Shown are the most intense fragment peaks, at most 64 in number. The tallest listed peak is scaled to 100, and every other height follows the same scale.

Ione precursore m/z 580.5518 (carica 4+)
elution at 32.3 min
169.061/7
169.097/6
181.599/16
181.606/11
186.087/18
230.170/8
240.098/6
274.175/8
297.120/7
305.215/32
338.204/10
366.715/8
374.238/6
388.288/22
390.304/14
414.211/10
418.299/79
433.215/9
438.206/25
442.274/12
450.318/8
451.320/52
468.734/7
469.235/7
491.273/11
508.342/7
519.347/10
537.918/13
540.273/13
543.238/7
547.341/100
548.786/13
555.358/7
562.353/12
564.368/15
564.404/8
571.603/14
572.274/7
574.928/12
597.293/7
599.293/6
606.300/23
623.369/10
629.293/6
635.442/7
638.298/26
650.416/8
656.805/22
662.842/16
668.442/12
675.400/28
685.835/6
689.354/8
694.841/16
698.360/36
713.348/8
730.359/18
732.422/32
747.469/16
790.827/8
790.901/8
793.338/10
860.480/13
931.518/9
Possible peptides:
1. [TMTpro]-LEQGQAIDDLM[Oxidation]PAQK[TMTpro] with a calcium ion in place of two protons (+37.947 Da); the site is not settled (confidence 90%)
From protein: Creatine kinase B-type (Ckb, Q04447) | Location: 367-381
Marked peaks: b2 at 547.341, b1 at 418.299, y1 at 451.320, y10-CH4SO^2+ at 698.360, whole tag at 305.215, b4 at 732.422, b3 at 675.400, y8^2+ at 638.298, y8-CH4SO^2+ at 606.300, y10^2+ at 730.359, internal QG at 186.087, y9-CH4SO^2+ at 662.842, y4 at 747.469, y9^2+ at 694.841, a1 at 390.304, b5 at 860.480, y2-NH3 at 562.353, a2 at 519.347, b6 at 931.518, y3 at 650.416, y8-H2O^2+ at 629.293, internal PA at 169.097, y9-H2O^2+ at 685.835, y4^2+ at 374.238

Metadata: The biological source of the sample is Mus musculus. Sample conditions: multiplex: pooled TMTpro-16plex channels of mixed experimental conditions. Proteins were proteolysed with trypsin. The mass spectrometer used was Orbitrap Eclipse, with HCD as the fragmentation method.